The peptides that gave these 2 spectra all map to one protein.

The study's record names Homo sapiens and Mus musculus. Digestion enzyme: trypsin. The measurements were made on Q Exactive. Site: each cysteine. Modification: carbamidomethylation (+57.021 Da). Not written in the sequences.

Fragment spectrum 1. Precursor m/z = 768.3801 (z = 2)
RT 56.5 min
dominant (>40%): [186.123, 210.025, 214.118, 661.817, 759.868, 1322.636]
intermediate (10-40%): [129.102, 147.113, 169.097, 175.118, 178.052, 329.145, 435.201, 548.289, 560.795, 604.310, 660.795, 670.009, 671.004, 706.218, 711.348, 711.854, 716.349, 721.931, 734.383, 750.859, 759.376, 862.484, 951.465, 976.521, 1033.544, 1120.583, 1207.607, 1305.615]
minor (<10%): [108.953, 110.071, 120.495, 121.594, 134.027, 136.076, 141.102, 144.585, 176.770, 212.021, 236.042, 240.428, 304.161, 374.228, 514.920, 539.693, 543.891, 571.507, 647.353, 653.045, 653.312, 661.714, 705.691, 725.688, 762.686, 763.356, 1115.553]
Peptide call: NVDSSGNKSVLMER [near certain]
Annotated peaks:
- 175.118: y1 +R
- 304.161: y2 +E
- 435.201: y3 +M
- 548.289: y4 +L
- 647.353: y5 +V
- 734.383: y6 +S
- 862.484: y7 +K
- 976.521: y8 +N
- 1033.544: y9 +G
- 1120.583: y10 +S
- 560.795: y10^2+
- 1207.607: y11 +S
- 604.310: y11^2+
- 1322.636: y12 +D
- 661.817: y12^2+
- 711.348: y13^2+ +V
- 214.118: b2 +NV
- 329.145: b3 +D
- 1305.615: y12-NH3
- 653.312: y12-NH3^2+
- 186.123: a2
- 759.376: parent-H2O^2+
- 759.868: parent-NH3^2+
- 711.854: y13^2+ isotope

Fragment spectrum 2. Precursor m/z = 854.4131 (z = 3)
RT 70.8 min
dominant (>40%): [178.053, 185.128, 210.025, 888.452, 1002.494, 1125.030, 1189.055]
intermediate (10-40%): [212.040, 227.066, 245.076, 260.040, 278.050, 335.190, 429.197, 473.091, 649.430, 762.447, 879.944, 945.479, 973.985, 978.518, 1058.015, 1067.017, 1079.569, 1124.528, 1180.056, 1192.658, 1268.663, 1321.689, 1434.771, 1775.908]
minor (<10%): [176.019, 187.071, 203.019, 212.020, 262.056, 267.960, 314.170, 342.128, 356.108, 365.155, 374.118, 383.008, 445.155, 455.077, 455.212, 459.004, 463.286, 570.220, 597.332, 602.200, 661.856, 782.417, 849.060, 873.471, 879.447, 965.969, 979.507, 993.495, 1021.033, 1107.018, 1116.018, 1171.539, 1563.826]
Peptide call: AIEDEGGNPDEIEITSEGNKKTSK [near certain]
Annotated peaks:
- 335.190: y3 +TSK
- 463.286: y4 +K
- 762.447: y7 +GNK
- 978.518: y9 +SE
- 1079.569: y10 +T
- 1192.658: y11 +I
- 1321.689: y12 +E
- 1434.771: y13 +I
- 1563.826: y14 +E
- 782.417: y14^2+
- 1775.908: y16 +PD
- 888.452: y16^2+
- 945.479: y17^2+ +N
- 973.985: y18^2+ +G
- 1002.494: y19^2+ +G
- 1067.017: y20^2+ +E
- 1124.528: y21^2+ +D
- 1189.055: y22^2+ +E
- 185.128: b2 +AI
- 314.170: b3 +E
- 429.197: b4 +D
- 873.471: y8-H2O
- 879.447: y16-H2O^2+
- 879.944: y16-NH3^2+
- 993.495: y19-H2O^2+
- 1058.015: y20-H2O^2+
- 1116.018: y21-NH3^2+
- 1180.056: y22-H2O^2+
- 187.071: internal EG
- 227.066: internal ED-H2O
- 245.076: internal ED
- 342.128: internal PDE
- 356.108: internal EDE-H2O
- 374.118: internal EDE
- 455.212: internal PDEI
- 1125.030: y21^2+ isotope

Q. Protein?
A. Scaffold attachment factor B1 (SAFB, Q15424, Homo sapiens).

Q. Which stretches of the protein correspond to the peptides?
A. NVDSSGNKSVLMER (47-60), AIEDEGGNPDEIEITSEGNKKTSK (64-87).

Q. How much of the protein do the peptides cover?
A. 38 of 915 residues covered (4%).